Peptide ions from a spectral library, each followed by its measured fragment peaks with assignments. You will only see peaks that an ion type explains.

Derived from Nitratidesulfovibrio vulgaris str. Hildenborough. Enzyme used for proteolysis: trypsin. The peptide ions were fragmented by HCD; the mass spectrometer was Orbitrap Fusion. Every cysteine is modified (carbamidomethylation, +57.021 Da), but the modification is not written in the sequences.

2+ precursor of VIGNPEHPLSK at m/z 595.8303
129.103 = 4 y1-H2O+; 172.072 = 5 internal-GN;
185.166 = 89 a2+; 201.124 = 18 internal-LS;
213.161 = 39 b2+; 234.146 = 14 y2+;
270.181 = 4 b3+; 285.157 = 4 internal-IGN;
364.163 = 9 internal-PEH; 404.224 = 19 y7++;
444.284 = 41 y4+; 537.786 = 3 y10-NH3++;
546.300 = 11 y10++; 563.333 = 8 y5-H2O+;
581.343 = 19 y5+; 789.432 = 4 y7-H2O+;
807.440 = 86 y7+; 921.481 = 5 y8+;
960.485 = 18 y9-H2O+; 978.505 = 100 y9+;
1091.587 = 5 y10+
Reliability: secure, 99%

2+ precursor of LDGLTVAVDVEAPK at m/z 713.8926
147.113 = 16 y1+; 244.166 = 30 y2+;
286.141 = 100 b3+; 371.230 = 20 internal-GLTV;
757.408 = 48 y7+; 828.449 = 87 y8+;
927.523 = 34 y9+; 1028.564 = 85 y10+
Reliability: secure, 99%

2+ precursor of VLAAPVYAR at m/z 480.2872
115.087 = 4 internal-AA-CO; 143.082 = 2 internal-AA;
157.135 = 4 internal-LA-CO; 158.093 = 1 y1-NH3+;
169.134 = 4 internal-PV-CO; 175.120 = 8 y1+;
185.129 = 6 internal-LA; 185.166 = 51 a2+;
197.129 = 18 internal-PV; 213.161 = 37 b2+;
235.108 = 1 internal-YA; 240.135 = 4 internal-AAP;
256.167 = 4 internal-LAA; 268.166 = 3 internal-APV;
284.198 = 23 b3+; 303.175 = 14 y5++;
338.694 = 1 y6++; 339.205 = 1 internal-AAPV;
353.219 = 1 internal-LAAP; 355.236 = 1 b4+;
360.193 = 3 internal-PVY; 392.194 = 5 y3-NH3+;
409.221 = 7 y3+; 431.231 = 1 internal-APVY;
508.290 = 5 y4+; 588.317 = 5 y5-NH3+;
605.344 = 64 y5+; 676.381 = 23 y6+;
730.396 = 2 y7-NH3+; 747.418 = 100 y7+;
860.501 = 10 y8+
Reliability: secure, 99%